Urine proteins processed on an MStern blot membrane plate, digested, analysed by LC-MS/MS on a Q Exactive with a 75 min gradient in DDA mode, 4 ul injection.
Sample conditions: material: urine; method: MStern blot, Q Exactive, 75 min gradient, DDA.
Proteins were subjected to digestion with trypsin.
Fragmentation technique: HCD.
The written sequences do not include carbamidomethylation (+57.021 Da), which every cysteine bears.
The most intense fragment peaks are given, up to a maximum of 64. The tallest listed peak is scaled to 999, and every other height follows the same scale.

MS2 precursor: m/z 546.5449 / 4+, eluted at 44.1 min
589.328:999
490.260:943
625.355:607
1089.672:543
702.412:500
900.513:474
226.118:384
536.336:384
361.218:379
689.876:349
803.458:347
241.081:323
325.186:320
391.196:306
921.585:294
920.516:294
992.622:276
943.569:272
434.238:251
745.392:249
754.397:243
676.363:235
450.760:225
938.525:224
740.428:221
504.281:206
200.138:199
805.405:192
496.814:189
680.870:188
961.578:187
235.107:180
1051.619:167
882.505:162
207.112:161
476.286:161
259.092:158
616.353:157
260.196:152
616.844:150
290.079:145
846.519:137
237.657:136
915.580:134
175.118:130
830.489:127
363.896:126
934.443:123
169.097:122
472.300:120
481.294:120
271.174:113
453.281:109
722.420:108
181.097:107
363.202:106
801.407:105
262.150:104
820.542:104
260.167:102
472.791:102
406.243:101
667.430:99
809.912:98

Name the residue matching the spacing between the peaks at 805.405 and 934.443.
The interval measures 129.038 and matches glutamate (E), residue mass 129.043.

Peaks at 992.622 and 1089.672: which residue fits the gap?
The step is 97.050; proline (P) has residue mass 97.053 and matches it.

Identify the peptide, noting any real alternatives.
AKAYLEEECPATLRKYLK (prob. 99%)

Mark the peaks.
y10^2 625.36
y9 1089.67
y9-H2O^2 536.34
y11^2 689.88
y7 921.59
y8 992.62
b4 434.24
y12-H2O^2 745.39
y12^2 754.40
b6 676.36
b2 200.14
b7 805.41
y8^2 496.81
y11-H2O^2 680.87
KAYL internal 476.29
y10-H2O^2 616.35
y2 260.20
y10-NH3^2 616.84
y9^3 363.90
b8 934.44
b3 271.17
KAY internal 363.20
y6 820.54
a4 406.24
y13-H2O^2 809.91

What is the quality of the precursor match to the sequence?
We calculate m/z 546.5437, so the error is +2.2 ppm.

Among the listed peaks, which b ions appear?
b2, b3, b4, b6, b7 and b8.

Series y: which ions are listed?
y2, y6, y7, y8, y9, y10, y11 and y12.

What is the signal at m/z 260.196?
Identity of m/z 260.196: y2 - the last 2 residues (LK), charge 1+.